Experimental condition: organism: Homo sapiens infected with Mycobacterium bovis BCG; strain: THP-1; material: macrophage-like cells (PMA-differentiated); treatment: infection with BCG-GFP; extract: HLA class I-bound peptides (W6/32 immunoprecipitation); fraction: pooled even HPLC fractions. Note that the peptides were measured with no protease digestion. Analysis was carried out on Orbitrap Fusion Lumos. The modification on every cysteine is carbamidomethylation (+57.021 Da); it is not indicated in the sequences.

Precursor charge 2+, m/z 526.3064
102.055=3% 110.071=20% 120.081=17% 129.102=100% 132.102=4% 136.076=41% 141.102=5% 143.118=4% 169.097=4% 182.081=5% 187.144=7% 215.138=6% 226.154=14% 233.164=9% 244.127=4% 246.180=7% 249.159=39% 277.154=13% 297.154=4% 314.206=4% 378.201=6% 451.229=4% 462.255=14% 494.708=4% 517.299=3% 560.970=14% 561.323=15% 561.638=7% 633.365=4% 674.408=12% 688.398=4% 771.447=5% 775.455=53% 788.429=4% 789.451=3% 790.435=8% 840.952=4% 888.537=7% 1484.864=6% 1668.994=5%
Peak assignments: 246.180 (y2 +KV), 462.255 (y4 +TD), 561.323 (y5 +V), 674.408 (y6 +L), 775.455 (y7 +T), 888.537 (y8 +L), 277.154 (b2 +YL), 378.201 (b3 +T), 249.159 (a2), 517.299 (prec-H2O²⁺), 187.144 (internal LT-CO), 215.138 (internal LT), 244.127 (internal DK), 314.206 (internal TLV), 136.076 (imm Y)
Candidate: YLTLVTDKV 99%
Chemical formula: C49H82N10O15 | Calculated monoisotopic mass: 1050.5961 Da | Mass error: +2.0 ppm | Explained intensity: 47% | Bond coverage: 6 of 8 | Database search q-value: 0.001 | From protein: Autophagy protein 5 (ATG5, Q9H1Y0) | Position in protein: 44-52 | Neutral mass: 1050.598 Da | Order not fixed by the main ion series: T6-D7, K8-V9